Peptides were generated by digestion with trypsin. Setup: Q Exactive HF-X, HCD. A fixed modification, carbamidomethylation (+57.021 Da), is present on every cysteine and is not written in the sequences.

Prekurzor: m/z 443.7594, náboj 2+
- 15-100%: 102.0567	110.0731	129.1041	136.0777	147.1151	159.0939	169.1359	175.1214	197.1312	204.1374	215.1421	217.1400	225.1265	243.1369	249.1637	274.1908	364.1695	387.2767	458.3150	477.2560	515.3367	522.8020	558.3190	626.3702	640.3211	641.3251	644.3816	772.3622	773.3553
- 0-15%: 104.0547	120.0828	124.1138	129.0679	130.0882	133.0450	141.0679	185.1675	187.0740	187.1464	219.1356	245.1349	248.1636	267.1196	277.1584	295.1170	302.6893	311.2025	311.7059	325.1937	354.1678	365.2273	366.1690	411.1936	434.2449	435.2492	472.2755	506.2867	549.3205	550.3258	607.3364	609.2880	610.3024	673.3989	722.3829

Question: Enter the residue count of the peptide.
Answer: The peptide is 8 residues long.

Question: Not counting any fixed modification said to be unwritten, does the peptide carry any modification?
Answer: None to report.

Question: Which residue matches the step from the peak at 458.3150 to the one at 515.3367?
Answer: The observed gap, 57.0217, agrees with the residue mass of glycine (G), 57.0215.

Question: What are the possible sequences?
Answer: ELEGALVR 0.99

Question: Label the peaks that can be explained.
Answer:
  102.0567 a1+
  175.1214 y1+
  215.1421 a2+
  225.1265 b2-H2O+
  243.1369 b2+
  274.1908 y2+
  354.1678 b3-H2O+
  387.2767 y3+
  411.1936 b4-H2O+
  435.2492 precursor-NH3++
  458.3150 y4+
  515.3367 y5+
  626.3702 y6-H2O+
  644.3816 y6+

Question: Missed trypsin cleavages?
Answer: Missed sites: 0.

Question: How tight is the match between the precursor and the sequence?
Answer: theoretical_mz=443.7533; error=+13.8 ppm.